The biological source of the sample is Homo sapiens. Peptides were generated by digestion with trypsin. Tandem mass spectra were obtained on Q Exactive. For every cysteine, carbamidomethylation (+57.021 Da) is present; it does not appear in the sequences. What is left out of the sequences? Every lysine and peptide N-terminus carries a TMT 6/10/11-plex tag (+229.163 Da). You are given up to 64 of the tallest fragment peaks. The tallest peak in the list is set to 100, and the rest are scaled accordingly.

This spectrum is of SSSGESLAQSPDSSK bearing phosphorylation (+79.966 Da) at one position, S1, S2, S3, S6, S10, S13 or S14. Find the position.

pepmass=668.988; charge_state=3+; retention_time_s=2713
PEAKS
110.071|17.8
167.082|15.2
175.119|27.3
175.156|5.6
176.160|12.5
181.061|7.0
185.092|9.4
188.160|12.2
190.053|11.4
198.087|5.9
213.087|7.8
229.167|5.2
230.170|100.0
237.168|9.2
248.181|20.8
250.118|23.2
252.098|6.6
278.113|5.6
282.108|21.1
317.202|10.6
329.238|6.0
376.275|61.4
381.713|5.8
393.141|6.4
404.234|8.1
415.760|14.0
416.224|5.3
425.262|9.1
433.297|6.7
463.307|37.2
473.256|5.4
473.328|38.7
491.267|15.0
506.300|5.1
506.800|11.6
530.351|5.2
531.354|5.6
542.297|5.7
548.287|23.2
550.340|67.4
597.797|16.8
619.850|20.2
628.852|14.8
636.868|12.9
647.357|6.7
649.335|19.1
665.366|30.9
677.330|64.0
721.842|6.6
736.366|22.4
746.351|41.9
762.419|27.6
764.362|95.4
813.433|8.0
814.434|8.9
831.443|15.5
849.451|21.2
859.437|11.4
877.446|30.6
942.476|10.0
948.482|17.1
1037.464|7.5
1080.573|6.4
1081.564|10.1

y3 at 550.340, y4 at 665.366 and y5 at 762.419 can be explained by S10 but not by S13. When tested against b6 at 764.362, b7 at 877.446 and b8 at 948.482, the placement at S10 holds and the placement at S6 does not. Placement on S10 fits y2 at 463.307, y3 at 550.340 and y4 at 665.366; placement on S14 does not. Site assignment: S10 (SSSGESLAQS[Phospho]PDSSK).

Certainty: secure, 99%
Assigned peaks: 230.17 tag ion, 764.36 b6, 550.34 y3, 677.33 b5, 376.28 y1, 746.35 b6-18, 463.31 y2, 665.37 y4, 877.45 b7, 762.42 y5, 548.29 b4, 736.37 a6, 849.45 a7, 649.34 a5, 948.48 b8, 831.44 y6-98, 491.27 b3, 859.44 b7-18, 317.20 b1, 185.09 PD-28 internal, 404.23 b2, 213.09 PD internal, 647.36 y4-18, 381.71 y5^2+, 473.26 b3-18, 416.22 y6-98^2+